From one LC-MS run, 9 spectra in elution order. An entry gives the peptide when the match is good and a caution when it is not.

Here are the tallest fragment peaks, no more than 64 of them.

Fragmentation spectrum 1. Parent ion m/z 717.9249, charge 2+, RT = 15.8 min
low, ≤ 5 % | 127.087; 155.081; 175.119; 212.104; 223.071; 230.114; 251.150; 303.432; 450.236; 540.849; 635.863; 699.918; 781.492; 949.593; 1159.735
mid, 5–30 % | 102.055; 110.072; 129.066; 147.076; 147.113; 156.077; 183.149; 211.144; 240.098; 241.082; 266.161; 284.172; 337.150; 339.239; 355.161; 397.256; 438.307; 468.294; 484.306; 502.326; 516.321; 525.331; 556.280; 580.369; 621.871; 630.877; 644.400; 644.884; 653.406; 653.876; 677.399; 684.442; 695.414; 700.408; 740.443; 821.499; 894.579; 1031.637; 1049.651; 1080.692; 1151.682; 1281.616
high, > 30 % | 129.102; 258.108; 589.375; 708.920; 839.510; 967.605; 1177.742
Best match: EQPLKVSK[+57.0215]ALHK
Match confidence: 75%
Not ruled out: something else (25%)
Matched peaks: {"y1": 147.11, "y2": 284.17, "y3": 397.26, "y4": 468.29, "y5": 653.41, "y6": 740.44, "y7": 839.51, "y8": 967.61, "y8++": 484.31, "y9": 1080.69, "y9++": 540.85, "y10": 1177.74, "y10++": 589.38, "b2": 258.11, "b3": 355.16, "b6": 695.41, "b10": 1151.68, "y1-H2O": 129.10, "y2-H2O": 266.16, "y7-H2O": 821.50, "y8-H2O": 949.59, "y10-H2O": 1159.74, "y10-H2O++": 580.37, "y11-H2O++": 644.40, "b2-H2O": 240.10, "b2-NH3": 241.08, "b3-H2O": 337.15, "b4-H2O": 450.24, "b6-H2O": 677.40, "b11-H2O++": 635.86, "a1": 102.06, "a2": 230.11, "precursor-H2O++": 708.92, "internal PL-CO": 183.15, "internal PL": 211.14, "internal LH": 251.15, "internal PLK": 339.24, "internal PLKV": 438.31, "immonium H": 110.07}

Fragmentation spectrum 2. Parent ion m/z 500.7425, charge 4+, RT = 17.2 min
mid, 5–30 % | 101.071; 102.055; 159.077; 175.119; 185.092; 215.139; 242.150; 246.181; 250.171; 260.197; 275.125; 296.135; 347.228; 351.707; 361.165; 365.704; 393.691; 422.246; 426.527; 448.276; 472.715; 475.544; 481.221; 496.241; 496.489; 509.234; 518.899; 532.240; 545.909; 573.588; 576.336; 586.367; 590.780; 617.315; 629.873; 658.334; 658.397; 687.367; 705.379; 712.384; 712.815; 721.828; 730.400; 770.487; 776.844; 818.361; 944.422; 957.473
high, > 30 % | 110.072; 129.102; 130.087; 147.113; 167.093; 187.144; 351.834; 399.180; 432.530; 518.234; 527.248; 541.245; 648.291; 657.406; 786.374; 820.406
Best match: H[+57.0215]TTERDFHVDEQTTVK
Match confidence: 60%
Not ruled out: [+57.0215]-HTTERDFHVDEQTTVK (15%); something else (25%)
Too few site-determining ions to place the modification firmly.
Matched peaks (best match): {"y1": 147.11, "y2": 246.18, "y3": 347.23, "y4": 448.28, "y5": 576.34, "y6": 705.38, "y7": 820.41, "b2": 296.14, "b6++": 399.18, "b7": 944.42, "b7++": 472.72, "b8++": 541.25, "b8+++": 361.17, "b9++": 590.78, "b10++": 648.29, "b10+++": 432.53, "b11++": 712.82, "b11+++": 475.54, "b12++": 776.84, "b12+++": 518.23, "y1-H2O": 129.10, "y1-NH3": 130.09, "y6-H2O": 687.37, "b8-H2O++": 532.24, "b13-H2O++": 818.36, "a1": 167.09, "precursor-H2O++++": 496.24, "precursor-NH3++++": 496.49, "immonium Q": 101.07, "immonium E": 102.06, "immonium H": 110.07}

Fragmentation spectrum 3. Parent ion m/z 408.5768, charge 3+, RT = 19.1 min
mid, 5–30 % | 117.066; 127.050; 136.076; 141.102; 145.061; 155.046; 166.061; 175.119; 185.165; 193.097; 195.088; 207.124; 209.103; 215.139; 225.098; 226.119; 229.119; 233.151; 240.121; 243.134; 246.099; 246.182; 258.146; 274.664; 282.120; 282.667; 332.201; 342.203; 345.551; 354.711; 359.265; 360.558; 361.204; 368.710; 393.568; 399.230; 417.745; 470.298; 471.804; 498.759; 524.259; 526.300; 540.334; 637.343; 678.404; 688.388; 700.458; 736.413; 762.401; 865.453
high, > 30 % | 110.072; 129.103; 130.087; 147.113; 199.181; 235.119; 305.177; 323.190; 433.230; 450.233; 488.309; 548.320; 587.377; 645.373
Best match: GSHGK[+57.0215]IVELVK
Match confidence: 70%
Not ruled out: something else (30%)
Matched peaks: {"y1": 147.11, "y2": 246.18, "y3": 359.27, "y4": 488.31, "y5": 587.38, "y6": 700.46, "y8++": 471.80, "y9++": 540.33, "y9+++": 360.56, "b2": 145.06, "b3": 282.12, "b5": 524.26, "b6": 637.34, "b7": 736.41, "b7++": 368.71, "b8": 865.45, "b8++": 433.23, "y1-H2O": 129.10, "y1-NH3": 130.09, "y4-H2O": 470.30, "b2-H2O": 127.05, "a2": 117.07, "internal HG": 195.09, "internal EL-CO": 215.14, "internal SH": 225.10, "internal VE": 229.12, "internal EL": 243.13, "internal IVE": 342.20, "immonium H": 110.07}

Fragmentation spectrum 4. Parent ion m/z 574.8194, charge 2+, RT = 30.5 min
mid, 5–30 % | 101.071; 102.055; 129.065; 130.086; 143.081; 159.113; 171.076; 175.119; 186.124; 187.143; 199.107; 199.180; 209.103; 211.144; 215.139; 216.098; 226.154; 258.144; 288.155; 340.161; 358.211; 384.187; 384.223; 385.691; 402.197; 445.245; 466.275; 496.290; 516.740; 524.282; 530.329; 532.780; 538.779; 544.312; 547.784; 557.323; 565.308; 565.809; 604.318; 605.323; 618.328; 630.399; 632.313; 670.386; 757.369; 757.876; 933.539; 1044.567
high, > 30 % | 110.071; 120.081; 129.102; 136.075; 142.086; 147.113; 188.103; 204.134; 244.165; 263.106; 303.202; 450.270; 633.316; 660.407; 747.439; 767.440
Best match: NTK[+58.0055]SPLFVGK
Match confidence: 75%
Not ruled out: something else (25%)
Matched peaks: {"y1": 147.11, "y2": 204.13, "y3": 303.20, "y4": 450.27, "y6": 660.41, "y7": 747.44, "y8": 933.54, "b2": 216.10, "b3": 402.20, "y1-H2O": 129.10, "y1-NH3": 130.09, "y2-H2O": 186.12, "b3-H2O": 384.19, "a2": 188.10, "precursor-H2O++": 565.81, "internal PLF": 358.21, "internal SPLF": 445.25, "immonium F": 120.08}

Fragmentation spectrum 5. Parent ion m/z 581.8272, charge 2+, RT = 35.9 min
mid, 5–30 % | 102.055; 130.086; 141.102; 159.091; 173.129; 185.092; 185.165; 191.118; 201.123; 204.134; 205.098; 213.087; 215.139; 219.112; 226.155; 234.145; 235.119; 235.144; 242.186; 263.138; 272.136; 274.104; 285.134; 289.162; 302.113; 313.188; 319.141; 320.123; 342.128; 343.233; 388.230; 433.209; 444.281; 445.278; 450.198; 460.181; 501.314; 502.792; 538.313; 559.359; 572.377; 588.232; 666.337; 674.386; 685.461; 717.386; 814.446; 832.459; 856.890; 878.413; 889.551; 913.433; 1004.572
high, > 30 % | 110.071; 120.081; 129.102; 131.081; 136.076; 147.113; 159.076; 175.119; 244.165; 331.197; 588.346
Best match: SADGFLKIPSK
Match confidence: 99%
Matched peaks: {"y1": 147.11, "y2": 234.15, "y3": 331.20, "y4": 444.28, "y5": 572.38, "y6": 685.46, "y6++": 343.23, "y8": 889.55, "y8++": 445.28, "y9": 1004.57, "y9++": 502.79, "y10++": 538.31, "b2": 159.08, "b3": 274.10, "b8": 832.46, "y1-H2O": 129.10, "y1-NH3": 130.09, "y3-H2O": 313.19, "b5-H2O": 460.18, "b8-H2O": 814.45, "a2": 131.08, "internal PS": 185.09, "internal GF": 205.10, "internal LK": 242.19, "internal DGF": 320.12, "internal DGFL": 433.21, "immonium F": 120.08}

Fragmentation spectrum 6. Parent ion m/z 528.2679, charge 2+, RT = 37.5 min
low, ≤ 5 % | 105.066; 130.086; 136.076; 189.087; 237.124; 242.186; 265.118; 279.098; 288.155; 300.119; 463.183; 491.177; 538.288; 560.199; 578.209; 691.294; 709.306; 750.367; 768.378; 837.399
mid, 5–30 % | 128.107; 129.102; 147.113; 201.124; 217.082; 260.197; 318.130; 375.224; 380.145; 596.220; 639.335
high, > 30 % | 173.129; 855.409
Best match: SISETYDLK
Match confidence: 99%
Matched peaks: {"y1": 147.11, "y2": 260.20, "y3": 375.22, "y4": 538.29, "y5": 639.34, "y6": 768.38, "y7": 855.41, "b2": 201.12, "b3": 288.16, "y1-H2O": 129.10, "y1-NH3": 130.09, "y2-H2O": 242.19, "y6-H2O": 750.37, "y7-H2O": 837.40, "a2": 173.13, "internal SE-CO": 189.09, "internal SE": 217.08, "internal TY-CO": 237.12, "internal TY": 265.12, "internal YD": 279.10, "internal SET-H2O": 300.12, "internal SET": 318.13, "internal TYD": 380.15, "immonium Y": 136.08}

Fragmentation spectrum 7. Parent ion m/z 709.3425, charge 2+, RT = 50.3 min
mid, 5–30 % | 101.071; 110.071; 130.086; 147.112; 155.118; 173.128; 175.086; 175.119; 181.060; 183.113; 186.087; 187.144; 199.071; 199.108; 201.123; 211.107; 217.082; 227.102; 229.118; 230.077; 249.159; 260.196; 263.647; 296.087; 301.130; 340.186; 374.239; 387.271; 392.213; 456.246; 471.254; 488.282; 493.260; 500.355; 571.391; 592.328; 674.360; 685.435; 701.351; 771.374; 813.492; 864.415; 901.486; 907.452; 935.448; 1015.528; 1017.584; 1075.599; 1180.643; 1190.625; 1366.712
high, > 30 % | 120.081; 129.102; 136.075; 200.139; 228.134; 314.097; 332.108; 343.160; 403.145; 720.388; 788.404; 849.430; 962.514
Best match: [+27.9949]-TSDANINWNNLK
Match confidence: 85%
Not ruled out: something else (15%)
Matched peaks: {"y1": 147.11, "y2": 260.20, "y3": 374.24, "y4": 488.28, "y5": 674.36, "y6": 788.40, "y7": 901.49, "y8": 1015.53, "b2": 217.08, "b3": 332.11, "b4": 403.15, "y1-H2O": 129.10, "y1-NH3": 130.09, "y4-NH3": 471.25, "y6-NH3": 771.37, "b2-H2O": 199.07, "b3-H2O": 314.10}

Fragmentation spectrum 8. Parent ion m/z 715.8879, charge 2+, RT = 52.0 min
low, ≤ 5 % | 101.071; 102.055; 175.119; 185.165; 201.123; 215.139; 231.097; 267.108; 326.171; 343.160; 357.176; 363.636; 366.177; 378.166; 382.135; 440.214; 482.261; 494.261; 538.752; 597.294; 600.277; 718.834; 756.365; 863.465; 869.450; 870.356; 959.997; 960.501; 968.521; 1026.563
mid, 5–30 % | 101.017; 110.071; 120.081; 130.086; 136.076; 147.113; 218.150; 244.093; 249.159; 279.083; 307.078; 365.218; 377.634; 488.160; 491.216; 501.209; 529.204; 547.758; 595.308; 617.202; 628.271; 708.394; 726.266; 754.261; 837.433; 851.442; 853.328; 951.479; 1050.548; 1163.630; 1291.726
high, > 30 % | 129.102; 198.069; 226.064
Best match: YLQNAFLVAYTK
Match confidence: 35%
Not ruled out: something else (65%)
Matched peaks: {"y1": 147.11, "y4": 482.26, "y9": 1026.56, "y1-H2O": 129.10, "y1-NH3": 130.09, "a2": 249.16, "immonium Q": 101.07, "immonium F": 120.08, "immonium Y": 136.08}

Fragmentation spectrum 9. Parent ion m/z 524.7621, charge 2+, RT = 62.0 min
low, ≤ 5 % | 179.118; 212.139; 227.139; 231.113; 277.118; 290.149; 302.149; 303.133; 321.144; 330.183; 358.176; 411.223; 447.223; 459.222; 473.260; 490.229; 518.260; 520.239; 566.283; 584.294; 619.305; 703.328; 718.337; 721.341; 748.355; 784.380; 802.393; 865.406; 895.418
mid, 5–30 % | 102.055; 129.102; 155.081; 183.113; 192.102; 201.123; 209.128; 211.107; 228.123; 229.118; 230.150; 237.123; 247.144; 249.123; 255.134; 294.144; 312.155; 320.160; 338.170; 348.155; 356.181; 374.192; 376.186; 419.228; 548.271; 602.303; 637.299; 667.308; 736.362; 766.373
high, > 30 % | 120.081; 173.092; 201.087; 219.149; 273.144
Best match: no reliable match

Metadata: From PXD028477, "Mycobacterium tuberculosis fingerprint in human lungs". The study's record names Homo sapiens and Mycobacterium tuberculosis H37Rv. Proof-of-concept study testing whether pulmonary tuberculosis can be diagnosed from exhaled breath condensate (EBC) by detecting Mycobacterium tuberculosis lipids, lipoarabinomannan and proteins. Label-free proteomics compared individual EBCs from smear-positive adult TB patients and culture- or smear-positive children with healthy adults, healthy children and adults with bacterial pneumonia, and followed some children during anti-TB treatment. EBC lyophilised; 35 µg protein in 5% SDS, TCEP/chloroacetamide, S-Trap trypsin digestion; nanoLC C18 50 cm, 60 min gradient, Q Exactive HF-X DDA top12 HCD; Mascot search against human and M. tuberculosis H37Rv. Conditions of this sample: material: exhaled breath condensate; extract: total protein, trypsin digest. Protease: trypsin. Spectra were acquired on Q Exactive HF-X.